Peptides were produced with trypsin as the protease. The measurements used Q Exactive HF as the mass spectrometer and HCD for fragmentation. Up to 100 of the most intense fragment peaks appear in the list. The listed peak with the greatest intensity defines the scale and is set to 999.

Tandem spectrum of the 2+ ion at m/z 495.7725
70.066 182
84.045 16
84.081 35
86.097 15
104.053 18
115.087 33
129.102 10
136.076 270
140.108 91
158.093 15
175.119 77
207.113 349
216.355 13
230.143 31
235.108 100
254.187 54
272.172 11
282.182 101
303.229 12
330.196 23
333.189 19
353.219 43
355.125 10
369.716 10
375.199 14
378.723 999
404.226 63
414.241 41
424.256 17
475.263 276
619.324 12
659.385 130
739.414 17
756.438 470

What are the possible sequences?
YAPK(prop)AASAR
How sure: fairly confident
Not ruled out: none in contention

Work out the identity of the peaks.
70.066 -> imm P, 136.076 -> imm Y, 158.093 -> y(1)-NH3, 175.119 -> y(1), 207.113 -> a(2), 235.108 -> b(2), 254.187 -> int(PK(prop)-CO), 282.182 -> int(PK(prop)), 330.196 -> y(6) 2+, 333.189 -> y(3), 353.219 -> int(APK(prop)), 369.716 -> y(7)-H2O 2+, 378.723 -> y(7) 2+, 404.226 -> y(4), 414.241 -> y(8) 2+, 424.256 -> int(APK(prop)A), 475.263 -> y(5), 659.385 -> y(6), 739.414 -> y(7)-NH3, 756.438 -> y(7)